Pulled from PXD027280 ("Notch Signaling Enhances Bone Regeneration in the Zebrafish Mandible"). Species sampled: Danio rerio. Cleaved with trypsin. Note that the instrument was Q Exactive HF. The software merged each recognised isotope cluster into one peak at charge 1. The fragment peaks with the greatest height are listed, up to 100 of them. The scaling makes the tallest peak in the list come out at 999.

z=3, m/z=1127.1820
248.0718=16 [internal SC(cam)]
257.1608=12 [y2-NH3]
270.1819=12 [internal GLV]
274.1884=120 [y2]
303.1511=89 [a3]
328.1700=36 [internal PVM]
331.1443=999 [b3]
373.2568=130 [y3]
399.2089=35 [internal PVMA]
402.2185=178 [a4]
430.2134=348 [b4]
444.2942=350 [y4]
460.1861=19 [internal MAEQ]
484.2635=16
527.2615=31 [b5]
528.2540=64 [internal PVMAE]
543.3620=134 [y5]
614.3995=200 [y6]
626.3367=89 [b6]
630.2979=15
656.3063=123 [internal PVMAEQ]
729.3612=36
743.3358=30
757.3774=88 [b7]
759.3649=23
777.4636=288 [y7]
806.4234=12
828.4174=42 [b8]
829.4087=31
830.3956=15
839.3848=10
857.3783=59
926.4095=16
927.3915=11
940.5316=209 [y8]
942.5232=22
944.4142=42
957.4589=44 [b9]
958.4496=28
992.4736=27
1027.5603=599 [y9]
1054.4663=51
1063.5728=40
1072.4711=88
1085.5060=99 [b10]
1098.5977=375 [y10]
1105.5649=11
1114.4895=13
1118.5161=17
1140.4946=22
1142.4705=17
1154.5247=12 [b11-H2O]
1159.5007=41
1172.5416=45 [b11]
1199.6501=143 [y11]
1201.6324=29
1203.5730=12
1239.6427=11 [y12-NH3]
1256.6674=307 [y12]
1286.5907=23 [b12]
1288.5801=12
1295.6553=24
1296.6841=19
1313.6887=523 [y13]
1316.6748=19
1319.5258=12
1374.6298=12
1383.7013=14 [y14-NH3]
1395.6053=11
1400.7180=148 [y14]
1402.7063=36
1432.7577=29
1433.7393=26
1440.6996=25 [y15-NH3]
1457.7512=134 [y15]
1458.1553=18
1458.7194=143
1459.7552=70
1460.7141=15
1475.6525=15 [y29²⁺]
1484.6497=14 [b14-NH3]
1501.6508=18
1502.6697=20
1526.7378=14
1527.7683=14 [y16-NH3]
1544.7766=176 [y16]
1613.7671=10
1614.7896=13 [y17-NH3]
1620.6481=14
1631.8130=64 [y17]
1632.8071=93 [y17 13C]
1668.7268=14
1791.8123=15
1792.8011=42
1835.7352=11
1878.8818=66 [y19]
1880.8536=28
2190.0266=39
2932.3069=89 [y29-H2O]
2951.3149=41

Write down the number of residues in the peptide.
33 residues.

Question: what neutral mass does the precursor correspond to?
The neutral mass is 3378.524 Da, from (m/z − 1.00728) × 3.

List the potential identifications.
* C(cam)GLVPVMAEQSNSQSC(cam)SSGSGGTASYYAVAVVR (99%)

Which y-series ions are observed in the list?
y2, y3, y4, y5, y6, y7, y8, y9, y10, y11, y12, y13, y14, y15, y16, y17, y19 and y29.

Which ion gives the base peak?
The peak at m/z 331.1443 is the ion b3, which here means the first 3 residues (CGL), charge 1+.

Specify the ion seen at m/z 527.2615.
m/z 527.2615, ion b5, the first 5 residues (CGLVP), charge 1+.

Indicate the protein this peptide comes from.
Serotransferrin (tfa, B8JL43), residues 395 to 427.